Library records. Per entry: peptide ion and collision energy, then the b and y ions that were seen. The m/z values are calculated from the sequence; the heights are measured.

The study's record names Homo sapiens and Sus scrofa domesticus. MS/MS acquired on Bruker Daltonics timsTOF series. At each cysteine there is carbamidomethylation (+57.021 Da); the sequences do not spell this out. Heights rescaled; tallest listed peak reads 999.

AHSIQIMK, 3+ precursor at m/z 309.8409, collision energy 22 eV
209.103 | 904 b_2
278.153 | 729 y_2
296.135 | 540 b_3
391.205 | 999 b_7 2+
391.237 | 567 y_3
409.219 | 797 b_4
537.278 | 580 b_5

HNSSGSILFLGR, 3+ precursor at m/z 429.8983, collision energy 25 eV
339.141 | 517 b_3
345.224 | 264 y_3
475.277 | 597 y_9 2+
483.195 | 270 b_5
492.293 | 999 y_4
557.288 | 459 b_11 2+
570.227 | 700 b_6
605.377 | 505 y_5
683.311 | 505 b_7
718.461 | 195 y_6
796.395 | 241 b_8

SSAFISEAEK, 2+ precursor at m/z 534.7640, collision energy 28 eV
246.108 | 585 b_3
276.155 | 528 y_2
347.193 | 828 y_3
393.177 | 521 b_4
476.235 | 342 y_4
506.261 | 78 b_5
563.267 | 885 y_5
676.351 | 999 y_6
823.420 | 635 y_7
894.457 | 342 y_8
981.489 | 200 y_9

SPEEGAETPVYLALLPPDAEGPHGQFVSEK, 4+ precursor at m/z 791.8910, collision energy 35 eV
443.177 | 368 b_4
500.199 | 327 b_5
514.762 | 52 y_9 2+
643.312 | 235 y_12 2+
700.278 | 201 b_7
797.878 | 999 y_15 2+
801.326 | 459 b_8
854.420 | 390 y_16 2+
910.963 | 614 y_17 2+
946.481 | 373 y_18 2+
997.447 | 270 b_10
1160.511 | 63 b_11
1233.139 | 52 y_23 2+
1344.632 | 373 b_13
1497.697 | 52 y_14

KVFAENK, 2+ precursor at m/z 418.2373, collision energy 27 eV
228.171 | 303 b_2
261.156 | 404 y_2
375.239 | 368 b_3
390.198 | 313 y_3
446.276 | 146 b_4
461.235 | 368 y_4
575.319 | 217 b_5
608.304 | 999 y_5
689.362 | 318 b_6
707.372 | 363 y_6

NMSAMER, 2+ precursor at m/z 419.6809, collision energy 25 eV
246.091 | 36 b_2
304.162 | 503 y_2
333.123 | 272 b_3
435.202 | 388 y_3
506.239 | 376 y_4
593.271 | 999 y_5
724.312 | 224 y_6

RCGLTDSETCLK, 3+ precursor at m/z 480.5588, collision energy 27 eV
294.650 | 630 b_5 2+
352.163 | 376 b_6 2+
374.160 | 479 b_3
420.228 | 417 y_3
487.245 | 999 b_4
521.275 | 725 y_4
588.292 | 390 b_5
650.318 | 520 y_5
703.319 | 698 b_6
737.350 | 349 y_6
790.351 | 246 b_7
852.377 | 951 y_7
919.394 | 561 b_8
953.424 | 424 y_8

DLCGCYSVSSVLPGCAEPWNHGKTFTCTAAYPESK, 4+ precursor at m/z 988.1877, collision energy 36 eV
229.118 | 999 b_2
389.149 | 556 b_3
446.170 | 739 b_4
606.201 | 565 b_5
769.264 | 782 b_6
856.296 | 200 b_7
955.365 | 182 b_8
999.462 | 938 y_17 2+
1047.989 | 513 y_18 2+
1305.081 | 226 y_23 2+

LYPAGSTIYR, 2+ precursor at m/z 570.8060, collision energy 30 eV
277.155 | 155 b_2
338.182 | 130 y_2
374.207 | 104 b_3
445.245 | 89 b_4
451.266 | 79 y_3
552.314 | 140 y_4
639.346 | 109 y_5
696.367 | 761 y_6
767.405 | 312 y_7
803.430 | 113 b_8
864.457 | 999 y_8